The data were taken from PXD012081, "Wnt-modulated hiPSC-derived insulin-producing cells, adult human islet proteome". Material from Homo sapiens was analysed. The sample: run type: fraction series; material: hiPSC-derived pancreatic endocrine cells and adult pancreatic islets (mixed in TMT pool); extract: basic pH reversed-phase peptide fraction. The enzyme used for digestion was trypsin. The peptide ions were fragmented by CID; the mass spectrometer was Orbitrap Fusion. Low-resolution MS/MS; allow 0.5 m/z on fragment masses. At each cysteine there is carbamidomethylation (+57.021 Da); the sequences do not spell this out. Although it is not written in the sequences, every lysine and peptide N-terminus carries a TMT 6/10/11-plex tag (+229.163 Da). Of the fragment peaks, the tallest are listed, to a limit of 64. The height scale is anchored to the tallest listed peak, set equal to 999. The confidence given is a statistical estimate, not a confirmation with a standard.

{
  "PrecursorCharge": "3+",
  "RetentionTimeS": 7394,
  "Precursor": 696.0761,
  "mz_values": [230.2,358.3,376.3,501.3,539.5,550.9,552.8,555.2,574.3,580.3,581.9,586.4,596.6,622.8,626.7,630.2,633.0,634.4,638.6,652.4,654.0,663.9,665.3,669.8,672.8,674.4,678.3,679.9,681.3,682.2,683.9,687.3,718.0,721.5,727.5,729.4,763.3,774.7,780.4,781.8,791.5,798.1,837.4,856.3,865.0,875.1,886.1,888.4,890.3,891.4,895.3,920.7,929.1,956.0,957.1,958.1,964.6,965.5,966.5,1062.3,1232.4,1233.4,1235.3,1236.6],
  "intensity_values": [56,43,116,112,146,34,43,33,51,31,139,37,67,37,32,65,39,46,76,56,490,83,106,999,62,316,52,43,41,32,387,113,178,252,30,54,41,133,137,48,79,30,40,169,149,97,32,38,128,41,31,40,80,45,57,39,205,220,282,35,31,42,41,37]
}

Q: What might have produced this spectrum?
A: QFTDLKDQLYK, probability 99%

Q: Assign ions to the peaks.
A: 654.0 -> b7^2+, 683.9 -> y7^2+, 674.4 -> y7-H2O^2+, 721.5 -> b4, 718.0 -> b8^2+, 856.3 -> b10^2+ or y10-H2O^2+, 865.0 -> y10^2+, 539.5 -> y2, 780.4 -> y4, 774.7 -> b9^2+, 376.3 -> y1, 791.5 -> y9^2+, 596.6 -> b6^2+, 652.4 -> y3, 358.3 -> b1

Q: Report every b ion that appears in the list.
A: b1, b4, b6, b7, b8 and b9.

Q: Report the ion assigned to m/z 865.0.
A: The annotation at m/z 865.0 is y10^2+, which stands for the last 10 residues (FTDLKDQLYK), charge 2+.

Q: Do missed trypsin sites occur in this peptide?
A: Cleavage was missed after K6, for a total of 1.